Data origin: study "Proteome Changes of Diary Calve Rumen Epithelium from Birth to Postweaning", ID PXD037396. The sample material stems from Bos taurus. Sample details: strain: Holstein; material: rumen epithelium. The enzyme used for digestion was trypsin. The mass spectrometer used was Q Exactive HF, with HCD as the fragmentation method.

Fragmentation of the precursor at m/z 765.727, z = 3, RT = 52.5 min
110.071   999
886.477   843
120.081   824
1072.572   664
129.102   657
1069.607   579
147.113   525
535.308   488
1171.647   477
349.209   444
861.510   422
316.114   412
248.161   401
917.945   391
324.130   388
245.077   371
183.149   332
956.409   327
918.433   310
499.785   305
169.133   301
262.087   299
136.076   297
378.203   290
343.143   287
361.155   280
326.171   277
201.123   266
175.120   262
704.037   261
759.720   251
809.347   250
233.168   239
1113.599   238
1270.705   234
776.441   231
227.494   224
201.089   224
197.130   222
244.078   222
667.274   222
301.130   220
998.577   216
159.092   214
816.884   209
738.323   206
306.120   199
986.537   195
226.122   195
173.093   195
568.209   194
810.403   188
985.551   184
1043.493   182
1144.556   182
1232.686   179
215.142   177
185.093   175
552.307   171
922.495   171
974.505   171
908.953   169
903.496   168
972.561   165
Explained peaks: 147.113 y1 | 248.161 y2 | 349.209 y3 | 861.510 y9 | 998.577 y10 | 499.785 y10++ | 1113.599 y11 | 986.537 y19++ | 324.130 b3 | 568.209 b5 | 667.274 b6 | 738.323 b7 | 809.347 b8 | 956.409 b9 | 129.102 y1-H2O | 306.120 b3-H2O | 759.720 prec-H2O+++ | 110.071 imm. H | 120.081 imm. F
Candidate sequences:
- EGHEDVAAFLLDHGASLAITTK [0.99]
Molecular formula: C101H159N27O34
Bonds covered: 12 of 21
Source protein: Ankyrin 3 (ANK3, A0AAA9RXF1)
Protein positions: 542-563
Organism: Bos taurus
Neutral mass: 2294.159 Da